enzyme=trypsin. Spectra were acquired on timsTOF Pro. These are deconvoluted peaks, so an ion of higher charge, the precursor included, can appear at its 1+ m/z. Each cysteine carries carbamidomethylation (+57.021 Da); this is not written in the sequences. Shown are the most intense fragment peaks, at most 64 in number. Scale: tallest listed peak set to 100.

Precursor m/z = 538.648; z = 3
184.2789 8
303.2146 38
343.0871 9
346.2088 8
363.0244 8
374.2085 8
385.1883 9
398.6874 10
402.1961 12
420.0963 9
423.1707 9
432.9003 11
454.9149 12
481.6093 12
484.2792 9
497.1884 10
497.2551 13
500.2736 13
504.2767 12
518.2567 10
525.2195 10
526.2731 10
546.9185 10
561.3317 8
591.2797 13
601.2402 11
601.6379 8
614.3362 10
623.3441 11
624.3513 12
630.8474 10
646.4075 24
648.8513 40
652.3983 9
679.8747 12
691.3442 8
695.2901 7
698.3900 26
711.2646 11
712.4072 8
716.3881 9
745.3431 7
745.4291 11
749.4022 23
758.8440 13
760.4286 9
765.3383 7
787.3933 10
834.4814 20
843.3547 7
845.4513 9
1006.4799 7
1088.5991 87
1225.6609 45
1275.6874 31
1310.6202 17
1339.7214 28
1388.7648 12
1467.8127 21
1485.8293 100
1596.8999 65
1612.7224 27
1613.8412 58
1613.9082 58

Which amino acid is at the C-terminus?
Lysine [K].

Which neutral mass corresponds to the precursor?
A neutral mass of 1612.922 Da follows from (m/z − 1.00728) × 3.

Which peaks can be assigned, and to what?
484.2792 y4+; 749.4022 y6+; 500.2736 y8++; 1275.6874 y10+; 1388.7648 y11+; 1485.8293 y12+; 1467.8127 b12+; 845.4513 y7-NH3+; 1613.9082 prec+

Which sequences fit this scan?
KPLYLHLHQSLHK, very likely

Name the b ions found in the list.
b12.

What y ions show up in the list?
y4, y6, y8, y10, y11 and y12.

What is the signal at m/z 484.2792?
m/z 484.2792 corresponds to y4+, i.e. the last 4 residues (SLHK), charge 1+.